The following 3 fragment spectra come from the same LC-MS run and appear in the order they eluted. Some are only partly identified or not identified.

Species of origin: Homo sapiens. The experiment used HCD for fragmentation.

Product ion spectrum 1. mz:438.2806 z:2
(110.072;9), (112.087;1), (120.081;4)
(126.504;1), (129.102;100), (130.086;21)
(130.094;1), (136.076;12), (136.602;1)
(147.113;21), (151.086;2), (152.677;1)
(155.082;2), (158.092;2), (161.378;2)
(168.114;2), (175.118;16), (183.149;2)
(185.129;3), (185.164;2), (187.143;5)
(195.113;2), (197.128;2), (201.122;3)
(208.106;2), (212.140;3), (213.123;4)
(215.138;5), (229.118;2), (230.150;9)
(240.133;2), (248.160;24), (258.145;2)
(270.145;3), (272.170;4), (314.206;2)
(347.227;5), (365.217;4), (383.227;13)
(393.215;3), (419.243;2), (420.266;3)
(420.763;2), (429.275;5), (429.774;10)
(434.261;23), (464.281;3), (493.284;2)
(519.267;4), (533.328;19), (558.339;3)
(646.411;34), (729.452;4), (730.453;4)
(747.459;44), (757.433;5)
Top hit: KTLVSVTK [99%]
Molecular formula: C39H74N10O12
Mass error: -2.4 ppm
Cleavages seen: 7 of 7
Peak identities:
ion	m/z
y(1)	147.11
y(2)	248.16
y(3)	347.23
y(4)	434.26
y(5)	533.33
y(6)	646.41
y(7)	747.46
b(2)	230.15
b(7)	729.45
y(1)-H2O	129.10
y(1)-NH3	130.09
b(2)-H2O	212.14
b(2)-NH3	213.12
prec-H2O++	429.28
internal-TL-CO	187.14
internal-TL-H2O	197.13
internal-VT	201.12
internal-TL	215.14
internal-TLV	314.21

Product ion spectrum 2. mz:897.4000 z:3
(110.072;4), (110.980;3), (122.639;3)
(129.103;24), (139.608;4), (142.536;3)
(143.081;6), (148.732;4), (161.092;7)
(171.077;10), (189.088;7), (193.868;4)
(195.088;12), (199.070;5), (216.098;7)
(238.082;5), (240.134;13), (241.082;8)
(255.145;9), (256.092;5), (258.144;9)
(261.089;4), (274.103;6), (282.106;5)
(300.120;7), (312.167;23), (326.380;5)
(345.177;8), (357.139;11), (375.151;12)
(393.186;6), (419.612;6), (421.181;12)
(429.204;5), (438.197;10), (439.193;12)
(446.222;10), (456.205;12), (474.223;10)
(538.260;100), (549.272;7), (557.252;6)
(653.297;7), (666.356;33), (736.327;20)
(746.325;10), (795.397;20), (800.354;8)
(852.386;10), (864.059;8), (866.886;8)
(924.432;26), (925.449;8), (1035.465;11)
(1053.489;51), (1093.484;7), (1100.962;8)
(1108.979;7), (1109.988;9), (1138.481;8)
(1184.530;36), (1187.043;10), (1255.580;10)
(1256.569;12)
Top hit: TSEGVTNEKGTDSQAMEEEKPEGHV picked at isotope +1 [75%]; TSEGVTNEKGTDSQ[Deamidated]AMEEEKPEGHV [10%]
The extra dalton could be deamidation or an isotope peak.
Source protein: Peptidyl-prolyl cis-trans isomerase FKBP5 (FKBP5, Q13451)
Peak identities, assuming the first:
ion	m/z
y(2)	255.15
y(3)	312.17
y(5)	538.26
y(6)	666.36
y(7)	795.40
y(8)	924.43
y(9)	1053.49
y(10)	1184.53
y(11)	1255.58
b(2)	189.09
b(4)	375.15
b(5)	474.22
y(9)-H2O	1035.47
b(2)-H2O	171.08
b(3)-H2O	300.12
b(4)-H2O	357.14
b(5)-H2O	456.21
b(6)-H2O	557.25
b(8)-H2O	800.35
a(2)	161.09
a(5)	446.22
internal-GH	195.09
internal-TN	216.10
internal-EK-H2O	240.13
internal-SEG-H2O	256.09
internal-EK	258.14
internal-ME	261.09
internal-SEG	274.10
internal-PEGH	421.18
H immonium	110.07

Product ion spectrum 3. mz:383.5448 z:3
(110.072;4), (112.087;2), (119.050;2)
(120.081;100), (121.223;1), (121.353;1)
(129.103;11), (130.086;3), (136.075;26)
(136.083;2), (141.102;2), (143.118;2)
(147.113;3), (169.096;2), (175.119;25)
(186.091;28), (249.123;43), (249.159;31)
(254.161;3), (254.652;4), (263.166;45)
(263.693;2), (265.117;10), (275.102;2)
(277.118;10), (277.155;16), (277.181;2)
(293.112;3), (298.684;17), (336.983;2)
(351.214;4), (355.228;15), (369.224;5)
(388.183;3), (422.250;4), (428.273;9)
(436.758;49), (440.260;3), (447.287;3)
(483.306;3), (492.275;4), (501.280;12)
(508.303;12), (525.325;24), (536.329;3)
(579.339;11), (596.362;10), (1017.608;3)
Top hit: FEYLAPPRR [99%]
Molecular formula: C54H81N15O13
Mass error: -1.1 ppm
Cleavages seen: 7 of 8
Source protein: Cyclin-dependent kinase 9 (CDK9, P50750)
Peak identities:
ion	m/z
y(1)	175.12
y(3)	428.27
y(4)	525.33
y(4)++	263.17
y(5)	596.36
y(5)++	298.68
y(6)++	355.23
y(7)++	436.76
y(8)++	501.28
b(2)	277.12
y(4)-NH3	508.30
y(4)-NH3++	254.65
y(5)-NH3	579.34
y(8)-H2O++	492.28
a(2)	249.12
internal-AP-CO	141.10
internal-AP	169.10
internal-YL-CO	249.16
internal-PR	254.16
internal-EY-CO	265.12
internal-EY-H2O	275.10
internal-YL	277.16
internal-EY	293.11
internal-PPR	351.21
internal-APPR	422.25
R-NH3 immonium	112.09
F immonium	120.08
Y immonium	136.08